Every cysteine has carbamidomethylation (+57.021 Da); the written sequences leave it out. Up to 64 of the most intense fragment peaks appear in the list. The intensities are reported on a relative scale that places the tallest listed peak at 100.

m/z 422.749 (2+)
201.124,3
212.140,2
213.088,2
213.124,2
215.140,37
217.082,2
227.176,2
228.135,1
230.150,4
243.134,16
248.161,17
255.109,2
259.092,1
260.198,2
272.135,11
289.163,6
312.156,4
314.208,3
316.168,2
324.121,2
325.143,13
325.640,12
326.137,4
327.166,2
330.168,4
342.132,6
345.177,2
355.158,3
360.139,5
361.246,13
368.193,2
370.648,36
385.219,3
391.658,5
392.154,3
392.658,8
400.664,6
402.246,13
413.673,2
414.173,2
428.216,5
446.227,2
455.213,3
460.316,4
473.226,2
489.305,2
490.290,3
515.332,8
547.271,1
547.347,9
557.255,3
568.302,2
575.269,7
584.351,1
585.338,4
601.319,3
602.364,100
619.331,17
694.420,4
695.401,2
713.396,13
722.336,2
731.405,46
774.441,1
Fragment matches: y2 +NR at 289.163, y3 +I at 402.246, y4 +L at 515.332, y5 +S at 602.364, y6 +E at 731.405, b2 +IE at 243.134, b3 +S at 330.168, y2-NH3 at 272.135, y3-NH3 at 385.219, y5-H2O at 584.351, y5-NH3 at 585.338, y6-H2O at 713.396, b3-H2O at 312.156, a2 at 215.140, internal SL at 201.124, internal ES at 217.082, internal LI at 227.176, internal IN at 228.135, internal SLI at 314.208
Candidates:
1. IESLINR, probability 99%
Mods: none
Intensity explained: 55%
Bond coverage: 5 of 6
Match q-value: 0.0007
Order not fixed by the main ion series: N6-R7
Further peaks fit a co-eluting peptide: KSETEFSVITK, charge 3, m/z 423.56; its peaks: y2 at 248.161, b3 at 345.177, y3 at 361.246, b4 at 446.227, y4 at 460.316, y5 at 547.347, b5 at 575.269, b6 at 722.336

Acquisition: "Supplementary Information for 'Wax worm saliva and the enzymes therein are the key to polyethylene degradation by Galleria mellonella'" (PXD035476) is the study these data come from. The analysed material came from Galleria mellonella. Sample details: material: saliva; time: larva; medium: beeswax. enzyme=trypsin. Recorded on Q Exactive HF.